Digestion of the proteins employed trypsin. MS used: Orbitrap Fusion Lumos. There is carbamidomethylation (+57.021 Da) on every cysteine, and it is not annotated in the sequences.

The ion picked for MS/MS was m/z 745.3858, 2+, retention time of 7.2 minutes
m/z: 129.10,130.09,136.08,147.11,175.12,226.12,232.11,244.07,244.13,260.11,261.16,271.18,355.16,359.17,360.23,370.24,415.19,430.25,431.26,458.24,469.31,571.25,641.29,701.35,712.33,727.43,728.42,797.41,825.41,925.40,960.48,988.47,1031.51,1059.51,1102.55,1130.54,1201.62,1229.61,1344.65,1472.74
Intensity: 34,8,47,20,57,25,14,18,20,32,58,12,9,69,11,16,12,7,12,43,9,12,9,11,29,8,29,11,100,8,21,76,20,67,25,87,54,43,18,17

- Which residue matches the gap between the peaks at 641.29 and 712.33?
  The separation is 71.04, consistent with alanine (A) at residue mass 71.04.

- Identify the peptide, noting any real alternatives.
    REEPEALYAAVNK 99%

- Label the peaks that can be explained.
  {"y1": 147.11, "y2": 261.16, "y3": 360.23, "y4": 431.26, "b3": 415.19, "b5": 641.29, "b6": 712.33, "b7": 825.41, "b8": 988.47, "b9": 1059.51, "b10": 1130.54, "b11": 1229.61, "y1-H2O": 129.10, "y1-NH3": 130.09, "y2-NH3": 244.13, "a8": 960.48, "a9": 1031.51, "a10": 1102.55, "a11": 1201.62, "imm Y": 136.08}

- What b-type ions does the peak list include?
  b3, b5, b6, b7, b8, b9, b10 and b11.